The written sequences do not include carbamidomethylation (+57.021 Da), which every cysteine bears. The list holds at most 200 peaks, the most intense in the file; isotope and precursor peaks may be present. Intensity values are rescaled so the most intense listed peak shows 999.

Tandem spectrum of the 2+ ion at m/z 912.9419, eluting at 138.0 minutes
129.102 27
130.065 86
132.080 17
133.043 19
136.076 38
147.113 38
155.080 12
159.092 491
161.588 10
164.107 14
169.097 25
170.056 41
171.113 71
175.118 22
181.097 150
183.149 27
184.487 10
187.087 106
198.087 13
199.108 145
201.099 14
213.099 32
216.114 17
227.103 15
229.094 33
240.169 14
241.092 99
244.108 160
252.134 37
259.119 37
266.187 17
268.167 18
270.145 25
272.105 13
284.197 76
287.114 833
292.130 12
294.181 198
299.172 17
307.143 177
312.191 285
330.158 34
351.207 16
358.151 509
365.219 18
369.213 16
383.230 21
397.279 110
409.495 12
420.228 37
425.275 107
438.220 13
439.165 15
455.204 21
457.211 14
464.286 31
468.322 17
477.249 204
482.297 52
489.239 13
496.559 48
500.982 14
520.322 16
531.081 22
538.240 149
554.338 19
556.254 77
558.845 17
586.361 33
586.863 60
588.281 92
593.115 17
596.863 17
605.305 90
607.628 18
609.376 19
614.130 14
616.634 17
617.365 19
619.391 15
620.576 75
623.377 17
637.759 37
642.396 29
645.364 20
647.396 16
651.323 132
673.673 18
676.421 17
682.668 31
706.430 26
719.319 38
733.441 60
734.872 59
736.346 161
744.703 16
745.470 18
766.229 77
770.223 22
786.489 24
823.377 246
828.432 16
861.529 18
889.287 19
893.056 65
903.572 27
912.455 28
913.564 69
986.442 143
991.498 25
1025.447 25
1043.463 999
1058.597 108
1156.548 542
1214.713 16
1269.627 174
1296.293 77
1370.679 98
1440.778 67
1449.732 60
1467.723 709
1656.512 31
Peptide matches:
- [Carbamyl]-GWAPTLIGYSMQGLCK (confidence 90%)
Modified residues: carbamylation on the N-terminus
Backbone bonds with an ion: 14 of 15
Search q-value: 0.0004
Organism: Rattus norvegicus
Measured neutral mass: 1823.869 Da
Ions assigned:
147.113 y1
307.143 y2
420.228 y3
477.249 y4
605.305 y5
736.346 y6
823.377 y7
986.442 y8
1043.463 y9
1156.548 y10
1269.627 y11
1370.679 y12
1467.723 y13
287.114 b2
358.151 b3
455.204 b4
556.254 b5
129.102 y1-H2O
588.281 y5-NH3
719.319 y6-NH3
1025.447 y9-H2O
1449.732 y13-H2O
538.240 b5-H2O
651.323 b6-H2O
259.119 a2
330.158 a3
169.097 int(AP)
171.113 int(IG)
181.097 int(PT-H2O)
199.108 int(PT)
252.134 int(APT-H2O)
270.145 int(APT)
284.197 int(LIG)
294.181 int(PTL-H2O)
299.172 int(QGL)
312.191 int(PTL)
383.230 int(APTL)
425.275 int(PTLI)
439.165 int(GYSM)
482.297 int(PTLIG)
645.364 int(PTLIGY)
133.043 C(cam) immonium
136.076 Y immonium
159.092 W immonium

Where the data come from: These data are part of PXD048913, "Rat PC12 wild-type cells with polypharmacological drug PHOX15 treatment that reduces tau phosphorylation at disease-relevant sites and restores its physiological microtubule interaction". The biological source of the sample is Rattus norvegicus. Enzyme used for proteolysis: trypsin. The experiment used Q Exactive as its mass spectrometer.